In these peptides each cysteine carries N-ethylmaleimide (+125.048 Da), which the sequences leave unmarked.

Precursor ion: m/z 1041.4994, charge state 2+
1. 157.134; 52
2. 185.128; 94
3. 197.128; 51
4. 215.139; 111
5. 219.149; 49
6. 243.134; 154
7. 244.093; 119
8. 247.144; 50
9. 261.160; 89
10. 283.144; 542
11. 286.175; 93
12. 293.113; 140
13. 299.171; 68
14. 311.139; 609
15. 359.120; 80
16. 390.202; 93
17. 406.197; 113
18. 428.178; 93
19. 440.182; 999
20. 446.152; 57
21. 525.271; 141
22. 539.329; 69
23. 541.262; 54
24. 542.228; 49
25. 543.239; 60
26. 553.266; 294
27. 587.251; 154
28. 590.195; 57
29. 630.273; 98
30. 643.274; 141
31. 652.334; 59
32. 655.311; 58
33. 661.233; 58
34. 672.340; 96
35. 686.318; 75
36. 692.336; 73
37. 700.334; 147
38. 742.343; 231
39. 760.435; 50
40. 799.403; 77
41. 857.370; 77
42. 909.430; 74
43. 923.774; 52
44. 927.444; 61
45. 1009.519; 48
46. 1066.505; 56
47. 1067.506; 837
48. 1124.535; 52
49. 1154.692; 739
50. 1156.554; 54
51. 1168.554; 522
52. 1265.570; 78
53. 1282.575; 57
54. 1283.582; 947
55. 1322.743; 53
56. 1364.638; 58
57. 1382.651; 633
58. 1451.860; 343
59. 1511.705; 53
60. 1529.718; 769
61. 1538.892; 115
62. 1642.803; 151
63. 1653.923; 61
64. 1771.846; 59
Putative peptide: FYEIFVDTPLDVCETR(+10)
Estimated confidence: 0.99
Competing matches: none in contention
PTMs: a heavy SILAC label on R16; Molecular formula: C89[13C]6H138N16[15N]4O30S; Precursor mass error: +7.3 ppm; Matched intensity: 73%; Backbone bonds with an ion: 12 of 15; Observed mass: 2080.984 Da; Order not shown by the fragments: F1-Y2, P9-L10, C13-E14
What each peak is:
185.13 → y1
286.18 → y2
643.27 → y4
742.34 → y5
857.37 → y6
1067.51 → y8
1168.55 → y9
1283.58 → y10
1382.65 → y11
1529.72 → y12
1642.80 → y13
1771.85 → y14
311.14 → b2
440.18 → b3
553.27 → b4
700.33 → b5
799.40 → b6
1265.57 → y10-18
1364.64 → y11-18
1511.71 → y12-18
283.14 → a2
525.27 → a4
672.34 → a5
215.14 → int. EI-28
219.15 → int. FV-28
243.13 → int. EI
247.14 → int. FV
261.16 → int. IF
293.11 → int. YE
390.20 → int. EIF
406.20 → int. YEI

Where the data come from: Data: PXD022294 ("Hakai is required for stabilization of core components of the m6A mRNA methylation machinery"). The sample was obtained from Drosophila melanogaster. Conditions of this sample: strain: S2R+; material: cells; silac mix: Hakai knockdown (heavy) vs lacZ control knockdown (light), forward. Peptides were produced with trypsin as the protease. Fragmentation by HCD; spectra measured on Q Exactive Plus.